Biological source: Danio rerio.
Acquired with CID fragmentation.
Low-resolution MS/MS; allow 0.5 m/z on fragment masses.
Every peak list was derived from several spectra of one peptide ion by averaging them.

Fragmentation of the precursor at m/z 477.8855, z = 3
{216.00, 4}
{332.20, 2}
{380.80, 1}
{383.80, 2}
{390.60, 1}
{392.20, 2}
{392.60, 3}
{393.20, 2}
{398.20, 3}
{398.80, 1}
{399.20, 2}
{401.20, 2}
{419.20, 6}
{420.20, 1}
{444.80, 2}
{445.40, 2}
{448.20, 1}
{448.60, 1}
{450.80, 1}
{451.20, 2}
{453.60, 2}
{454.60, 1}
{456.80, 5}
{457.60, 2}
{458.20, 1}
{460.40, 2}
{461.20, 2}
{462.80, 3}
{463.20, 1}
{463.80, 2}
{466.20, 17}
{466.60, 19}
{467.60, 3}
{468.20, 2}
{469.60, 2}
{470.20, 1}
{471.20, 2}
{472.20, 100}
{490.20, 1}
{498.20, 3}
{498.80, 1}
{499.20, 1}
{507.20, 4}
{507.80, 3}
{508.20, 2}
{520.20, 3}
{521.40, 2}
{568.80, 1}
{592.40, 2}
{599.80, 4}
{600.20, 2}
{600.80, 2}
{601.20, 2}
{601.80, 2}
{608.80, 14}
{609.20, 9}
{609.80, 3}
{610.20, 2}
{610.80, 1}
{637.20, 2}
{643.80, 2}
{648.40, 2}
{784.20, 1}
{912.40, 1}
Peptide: SKYEEM[Oxidation]QTSANK (99%)
PTMs: oxidation on M6
Molecular formula: C58H94N16O24S
Monoisotopic mass: 1430.6348 Da
Bonds covered: 6 of 11
Source protein: Keratin, type II cytoskeletal 8 (krt8, Q6NWF6)
Protein positions: 308-319
Order not fixed by the main ion series: S1-K2, Y3-E4, S9-K12
Fragment assignments:
m/z 216.00: b2
m/z 392.60: b6++
m/z 398.20: y7++
m/z 419.20: y4
m/z 420.20: y4 13C
m/z 456.80: b7++
m/z 462.80: y8++
m/z 472.20: precursor-H2O+++
m/z 498.20: b8-H2O++
m/z 507.20: b8++
m/z 508.20: b4
m/z 520.20: y5
m/z 599.80: y10-H2O++
m/z 608.80: y10++
m/z 637.20: b5
m/z 648.40: y6